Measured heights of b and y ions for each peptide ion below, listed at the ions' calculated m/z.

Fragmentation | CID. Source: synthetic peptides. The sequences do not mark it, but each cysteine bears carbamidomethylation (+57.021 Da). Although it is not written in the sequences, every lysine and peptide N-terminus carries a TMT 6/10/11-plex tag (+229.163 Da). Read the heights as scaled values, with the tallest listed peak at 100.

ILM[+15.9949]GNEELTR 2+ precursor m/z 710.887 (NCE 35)
m/z: 276.167 | intensity: 8 | assignment: y2; m/z: 409.704 | intensity: 3 | assignment: y7^2; m/z: 456.338 | intensity: 7 | assignment: b2; m/z: 539.763 | intensity: 44 | assignment: y9^2
m/z: 647.336 | intensity: 7 | assignment: y5; m/z: 660.395 | intensity: 5 | assignment: b4; m/z: 761.379 | intensity: 12 | assignment: y6; m/z: 774.438 | intensity: 15 | assignment: b5
m/z: 818.400 | intensity: 84 | assignment: y7; m/z: 903.481 | intensity: 77 | assignment: b6; m/z: 965.436 | intensity: 40 | assignment: y8; m/z: 1032.523 | intensity: 82 | assignment: b7
m/z: 1078.520 | intensity: 100 | assignment: y9; m/z: 1145.607 | intensity: 36 | assignment: b8; m/z: 1246.655 | intensity: 30 | assignment: b9

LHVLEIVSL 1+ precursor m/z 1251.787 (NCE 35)
m/z: 480.313 | intensity: 8 | assignment: b2; m/z: 579.382 | intensity: 17 | assignment: b3; m/z: 692.466 | intensity: 14 | assignment: b4; m/z: 821.508 | intensity: 57 | assignment: b5
m/z: 909.540 | intensity: 7 | assignment: y8; m/z: 934.592 | intensity: 78 | assignment: b6; m/z: 1033.661 | intensity: 100 | assignment: b7; m/z: 1120.693 | intensity: 29 | assignment: b8

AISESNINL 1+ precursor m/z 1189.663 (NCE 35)
m/z: 414.291 | intensity: 10 | assignment: b2; m/z: 501.323 | intensity: 7 | assignment: b3; m/z: 630.366 | intensity: 22 | assignment: b4; m/z: 689.346 | intensity: 2 | assignment: y6
m/z: 717.398 | intensity: 16 | assignment: b5; m/z: 831.441 | intensity: 71 | assignment: b6; m/z: 889.463 | intensity: 1 | assignment: y8; m/z: 944.525 | intensity: 100 | assignment: b7
m/z: 1058.568 | intensity: 61 | assignment: b8

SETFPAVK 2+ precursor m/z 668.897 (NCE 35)
m/z: 317.202 | intensity: 8 | assignment: b1; m/z: 376.276 | intensity: 32 | assignment: y1; m/z: 446.245 | intensity: 27 | assignment: b2; m/z: 475.344 | intensity: 14 | assignment: y2
m/z: 546.381 | intensity: 7 | assignment: y3; m/z: 547.292 | intensity: 33 | assignment: b3; m/z: 643.434 | intensity: 100 | assignment: y4; m/z: 694.361 | intensity: 49 | assignment: b4
m/z: 790.502 | intensity: 23 | assignment: y5; m/z: 791.414 | intensity: 6 | assignment: b5; m/z: 862.451 | intensity: 15 | assignment: b6; m/z: 891.550 | intensity: 28 | assignment: y6
m/z: 961.519 | intensity: 25 | assignment: b7; m/z: 1020.593 | intensity: 10 | assignment: y7

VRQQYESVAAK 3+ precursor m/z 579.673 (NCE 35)
m/z: 243.174 | intensity: 2 | assignment: b2^2; m/z: 307.203 | intensity: 3 | assignment: b3^2; m/z: 329.239 | intensity: 2 | assignment: b1; m/z: 371.232 | intensity: 6 | assignment: b4^2
m/z: 376.276 | intensity: 26 | assignment: y1; m/z: 417.250 | intensity: 2 | assignment: y6^2; m/z: 447.313 | intensity: 53 | assignment: y2; m/z: 452.764 | intensity: 13 | assignment: b5^2
m/z: 485.340 | intensity: 6 | assignment: b2; m/z: 498.782 | intensity: 4 | assignment: y7^2; m/z: 517.285 | intensity: 82 | assignment: b6^2; m/z: 518.350 | intensity: 100 | assignment: y3
m/z: 560.801 | intensity: 39 | assignment: b7^2; m/z: 562.811 | intensity: 31 | assignment: y8^2; m/z: 610.335 | intensity: 47 | assignment: b8^2; m/z: 613.398 | intensity: 1 | assignment: b3
m/z: 617.418 | intensity: 19 | assignment: y4; m/z: 645.854 | intensity: 58 | assignment: b9^2; m/z: 681.372 | intensity: 15 | assignment: b10^2; m/z: 704.450 | intensity: 44 | assignment: y5
m/z: 741.457 | intensity: 3 | assignment: b4; m/z: 833.493 | intensity: 6 | assignment: y6; m/z: 904.520 | intensity: 2 | assignment: b5; m/z: 996.556 | intensity: 3 | assignment: y7
m/z: 1033.563 | intensity: 4 | assignment: b6; m/z: 1120.595 | intensity: 5 | assignment: b7; m/z: 1219.663 | intensity: 3 | assignment: b8; m/z: 1290.700 | intensity: 2 | assignment: b9
m/z: 1361.737 | intensity: 1 | assignment: b10

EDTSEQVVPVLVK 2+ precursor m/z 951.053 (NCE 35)
m/z: 359.213 | intensity: 4 | assignment: b1; m/z: 376.276 | intensity: 18 | assignment: y1; m/z: 474.240 | intensity: 17 | assignment: b2; m/z: 475.344 | intensity: 12 | assignment: y2
m/z: 575.287 | intensity: 4 | assignment: b3; m/z: 588.428 | intensity: 14 | assignment: y3; m/z: 662.319 | intensity: 5 | assignment: b4; m/z: 687.497 | intensity: 2 | assignment: y4
m/z: 784.549 | intensity: 100 | assignment: y5; m/z: 791.362 | intensity: 15 | assignment: b5; m/z: 883.618 | intensity: 27 | assignment: y6; m/z: 919.421 | intensity: 29 | assignment: b6
m/z: 982.686 | intensity: 9 | assignment: y7; m/z: 1018.489 | intensity: 48 | assignment: b7; m/z: 1110.745 | intensity: 10 | assignment: y8; m/z: 1117.557 | intensity: 91 | assignment: b8
m/z: 1214.610 | intensity: 2 | assignment: b9; m/z: 1239.787 | intensity: 4 | assignment: y9; m/z: 1313.679 | intensity: 10 | assignment: b10; m/z: 1326.819 | intensity: 5 | assignment: y10
m/z: 1426.763 | intensity: 8 | assignment: b11; m/z: 1427.867 | intensity: 14 | assignment: y11; m/z: 1525.831 | intensity: 10 | assignment: b12; m/z: 1542.894 | intensity: 3 | assignment: y12

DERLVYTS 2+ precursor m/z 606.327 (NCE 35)
m/z: 207.098 | intensity: 5 | assignment: y2; m/z: 345.197 | intensity: 81 | assignment: b1; m/z: 370.161 | intensity: 3 | assignment: y3; m/z: 372.216 | intensity: 17 | assignment: b4^2
m/z: 421.750 | intensity: 47 | assignment: b5^2; m/z: 434.232 | intensity: 2 | assignment: y7^2; m/z: 469.229 | intensity: 2 | assignment: y4; m/z: 474.240 | intensity: 19 | assignment: b2
m/z: 503.282 | intensity: 47 | assignment: b6^2; m/z: 553.806 | intensity: 88 | assignment: b7^2; m/z: 582.313 | intensity: 3 | assignment: y5; m/z: 630.341 | intensity: 6 | assignment: b3
m/z: 738.414 | intensity: 20 | assignment: y6; m/z: 743.425 | intensity: 3 | assignment: b4; m/z: 842.493 | intensity: 11 | assignment: b5; m/z: 867.457 | intensity: 100 | assignment: y7
m/z: 1005.557 | intensity: 7 | assignment: b6